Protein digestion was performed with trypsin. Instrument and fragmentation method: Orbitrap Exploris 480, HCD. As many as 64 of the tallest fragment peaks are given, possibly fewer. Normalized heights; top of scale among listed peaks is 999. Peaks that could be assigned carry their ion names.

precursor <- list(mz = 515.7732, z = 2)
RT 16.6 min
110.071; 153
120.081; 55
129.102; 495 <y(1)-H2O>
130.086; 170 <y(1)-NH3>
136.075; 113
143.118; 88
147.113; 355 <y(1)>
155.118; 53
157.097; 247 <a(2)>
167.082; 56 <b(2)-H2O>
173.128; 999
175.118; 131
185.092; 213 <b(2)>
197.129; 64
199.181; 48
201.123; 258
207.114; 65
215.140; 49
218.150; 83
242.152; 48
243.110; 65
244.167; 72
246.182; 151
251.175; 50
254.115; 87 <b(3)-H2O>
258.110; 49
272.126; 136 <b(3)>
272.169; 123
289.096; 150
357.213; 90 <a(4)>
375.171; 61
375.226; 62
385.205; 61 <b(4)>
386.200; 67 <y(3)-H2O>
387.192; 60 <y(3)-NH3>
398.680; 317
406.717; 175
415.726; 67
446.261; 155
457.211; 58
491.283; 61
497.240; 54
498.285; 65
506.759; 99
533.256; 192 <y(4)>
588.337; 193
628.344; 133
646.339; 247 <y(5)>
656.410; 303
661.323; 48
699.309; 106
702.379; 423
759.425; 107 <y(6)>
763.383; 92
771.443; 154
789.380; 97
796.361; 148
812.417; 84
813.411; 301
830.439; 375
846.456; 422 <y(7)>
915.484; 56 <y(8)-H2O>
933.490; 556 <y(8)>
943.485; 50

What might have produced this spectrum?
PSSLIEQEK [0.99]

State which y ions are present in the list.
y1, y4, y5, y6, y7 and y8.

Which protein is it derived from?
A-kinase anchor protein 13 (Akap13, E9Q394), residues 2529 to 2537.

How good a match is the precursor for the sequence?
From the calculated m/z, 515.7744, an error of -2.3 ppm follows.